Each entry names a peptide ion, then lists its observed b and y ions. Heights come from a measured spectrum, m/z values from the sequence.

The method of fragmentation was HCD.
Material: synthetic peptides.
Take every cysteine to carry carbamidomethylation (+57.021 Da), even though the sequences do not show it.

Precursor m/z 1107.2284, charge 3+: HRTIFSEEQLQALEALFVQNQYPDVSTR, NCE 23
175.119 <5%> = y(1) / 276.167 <7%> = y(2) / 294.167 <2%> = b(2) / 363.199 <41%> = y(3) / 395.215 <1%> = b(3) /
462.267 <12%> = y(4) / 508.299 <2%> = b(4) / 540.259 <1%> = y(9)^2+ / 564.775 <5%> = b(9)^2+ / 577.294 <3%> = y(5) /
604.289 <4%> = y(10)^2+ / 621.317 <4%> = b(10)^2+ / 653.823 <3%> = y(11)^2+ / 655.367 <3%> = b(5) / 674.347 <100%> = y(6) /
685.347 <16%> = b(11)^2+ / 720.865 <33%> = b(12)^2+ / 727.357 <2%> = y(12)^2+ / 742.399 <1%> = b(6) / 777.407 <22%> = b(13)^2+ /
783.899 <3%> = y(13)^2+ / 819.418 <2%> = y(14)^2+ / 837.410 <38%> = y(7) / 841.928 <44%> = b(14)^2+ / 871.442 <3%> = b(7) /
877.447 <88%> = b(15)^2+ / 883.939 <1%> = y(15)^2+ / 933.989 <70%> = b(16)^2+ / 940.481 <1%> = y(16)^2+ / 965.469 <18%> = y(8) /
1000.485 <4%> = b(8) / 1007.523 <60%> = b(17)^2+ / 1057.057 <45%> = b(18)^2+ / 1079.512 <40%> = y(9) / 1121.087 <23%> = b(19)^2+ /
1128.543 <4%> = b(9) / 1178.108 <14%> = b(20)^2+ / 1207.570 <44%> = y(10) / 1241.627 <6%> = b(10) / 1242.138 <29%> = b(21)^2+ /
1306.639 <28%> = y(11) / 1323.669 <42%> = b(22)^2+ / 1369.686 <3%> = b(11) / 1372.196 <1%> = b(23)^2+ / 1406.693 <1%> = y(24)^2+ /
1429.709 <3%> = b(24)^2+ / 1440.723 <4%> = b(12) / 1453.707 <30%> = y(12) / 1479.243 <8%> = b(25)^2+ / 1522.759 <1%> = b(26)^2+ /
1553.807 <4%> = b(13) / 1566.791 <8%> = y(13) / 1637.828 <5%> = y(14) / 1682.850 <3%> = b(14) / 1753.887 <2%> = b(15) /
1766.871 <4%> = y(15) / 1866.971 <3%> = b(16) / 1879.955 <2%> = y(16) / 1950.992 <1%> = y(17)

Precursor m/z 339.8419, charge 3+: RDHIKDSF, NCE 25
166.086 <100%> = y(1) / 205.101 <78%> = b(3)^2+ / 272.135 <71%> = b(2) / 325.690 <32%> = b(5)^2+ / 373.695 <15%> = y(6)^2+ /
383.204 <45%> = b(6)^2+ / 409.194 <90%> = b(3) / 426.720 <85%> = b(7)^2+ / 496.240 <30%> = y(4) / 522.278 <39%> = b(4) /
609.324 <25%> = y(5)

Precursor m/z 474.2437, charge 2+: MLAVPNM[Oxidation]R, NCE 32
175.119 <6%> = y(1) / 245.132 <79%> = b(2) / 267.129 <16%> = y(4)^2+ / 316.169 <73%> = b(3) / 316.663 <3%> = y(5)^2+ /
322.154 <1%> = y(2) / 436.197 <3%> = y(3) / 533.250 <100%> = y(4) / 632.318 <20%> = y(5) / 703.356 <73%> = y(6) /
816.440 <11%> = y(7)

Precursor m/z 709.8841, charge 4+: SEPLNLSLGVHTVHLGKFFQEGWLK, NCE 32
147.113 <40%> = y(1) / 217.082 <100%> = b(2) / 260.197 <22%> = y(2) / 314.135 <16%> = b(3) / 446.276 <10%> = y(3) /
503.298 <16%> = y(4) / 530.293 <10%> = y(13)^3+ / 620.330 <14%> = y(10)^2+ / 642.684 <10%> = y(16)^3+ / 661.691 <15%> = y(17)^3+ /
676.872 <12%> = y(11)^2+ / 699.386 <17%> = y(18)^3+ / 728.397 <55%> = y(19)^3+ / 745.401 <42%> = y(12)^2+ / 766.092 <31%> = y(20)^3+ /
794.935 <15%> = y(13)^2+ / 804.106 <61%> = y(21)^3+ / 827.949 <14%> = b(16)^2+ / 841.801 <25%> = y(22)^3+ / 845.459 <65%> = y(14)^2+ /
874.151 <24%> = y(23)^3+ / 907.467 <28%> = y(7) / 913.989 <54%> = y(15)^2+ / 963.523 <22%> = y(16)^2+ / 992.034 <63%> = y(17)^2+ /
1048.576 <26%> = y(18)^2+ / 1054.536 <40%> = y(8) / 1092.092 <55%> = y(19)^2+ / 1148.634 <22%> = y(20)^2+ / 1205.655 <33%> = y(21)^2+ /
1239.652 <25%> = y(10)

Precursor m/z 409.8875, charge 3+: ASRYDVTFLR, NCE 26
158.092 <2%> = b(3)^2+ / 159.076 <2%> = b(2) / 175.119 <15%> = y(1) / 218.139 <5%> = y(3)^2+ / 268.663 <8%> = y(4)^2+ /
288.203 <35%> = y(2) / 297.138 <13%> = b(5)^2+ / 315.178 <4%> = b(3) / 318.197 <1%> = y(5)^2+ / 346.672 <2%> = b(6)^2+ /
397.196 <9%> = b(7)^2+ / 435.271 <91%> = y(3) / 478.241 <3%> = b(4) / 527.272 <1%> = b(9)^2+ / 535.293 <7%> = y(8)^2+ /
536.319 <98%> = y(4) / 578.809 <28%> = y(9)^2+ / 593.268 <100%> = b(5) / 635.388 <7%> = y(5) / 692.336 <38%> = b(6) /
750.414 <1%> = y(6) / 793.384 <5%> = b(7) / 913.478 <1%> = y(7) / 940.452 <1%> = b(8)

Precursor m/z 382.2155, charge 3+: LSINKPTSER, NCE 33
175.119 <12%> = y(1) / 201.123 <13%> = b(2) / 295.151 <4%> = y(5)^2+ / 304.162 <1%> = y(2) / 359.198 <5%> = y(6)^2+ /
391.194 <3%> = y(3) / 416.220 <5%> = y(7)^2+ / 472.762 <1%> = y(8)^2+ / 492.241 <7%> = y(4) / 516.278 <6%> = y(9)^2+ /
589.294 <100%> = y(5) / 717.389 <11%> = y(6) / 831.432 <19%> = y(7)

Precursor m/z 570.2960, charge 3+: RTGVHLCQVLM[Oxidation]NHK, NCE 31
147.113 <45%> = y(1) / 276.156 <100%> = b(5)^2+ / 284.172 <17%> = y(2) / 332.698 <33%> = b(6)^2+ / 398.215 <8%> = y(3) /
412.713 <53%> = b(7)^2+ / 414.246 <36%> = b(4) / 443.234 <5%> = y(7)^2+ / 476.743 <75%> = b(8)^2+ / 523.250 <21%> = y(8)^2+ /
526.277 <49%> = b(9)^2+ / 545.250 <15%> = y(4) / 551.305 <98%> = b(5) / 579.792 <18%> = y(9)^2+ / 582.819 <21%> = b(10)^2+ /
648.321 <6%> = y(10)^2+ / 656.337 <7%> = b(11)^2+ / 658.334 <34%> = y(5) / 664.389 <28%> = b(6) / 713.358 <15%> = b(12)^2+ /
757.403 <21%> = y(6) / 776.890 <4%> = y(13)^2+ / 781.888 <5%> = b(13)^2+ / 824.420 <9%> = b(7) / 885.461 <13%> = y(7) /
952.478 <5%> = b(8) / 1045.492 <18%> = y(8)

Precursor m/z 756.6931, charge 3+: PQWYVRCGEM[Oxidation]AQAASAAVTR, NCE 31
175.119 <12%> = y(1) / 226.119 <92%> = b(2) / 276.167 <5%> = y(2) / 375.235 <2%> = y(3) / 412.198 <20%> = b(3) /
446.272 <8%> = y(4) / 517.309 <11%> = y(5) / 575.261 <7%> = b(4) / 588.766 <6%> = b(9)^2+ / 604.341 <30%> = y(6) /
662.284 <13%> = b(10)^2+ / 674.330 <6%> = b(5) / 675.378 <40%> = y(7) / 697.803 <7%> = b(11)^2+ / 746.416 <52%> = y(8) /
761.832 <11%> = b(12)^2+ / 797.350 <7%> = b(13)^2+ / 797.875 <18%> = y(15)^2+ / 830.431 <5%> = b(6) / 847.409 <18%> = y(16)^2+ /
874.474 <20%> = y(9) / 928.941 <33%> = y(17)^2+ / 945.511 <15%> = y(10) / 990.461 <71%> = b(7) / 1021.980 <100%> = y(18)^2+ /
1086.010 <16%> = y(19)^2+ / 1176.526 <6%> = b(9)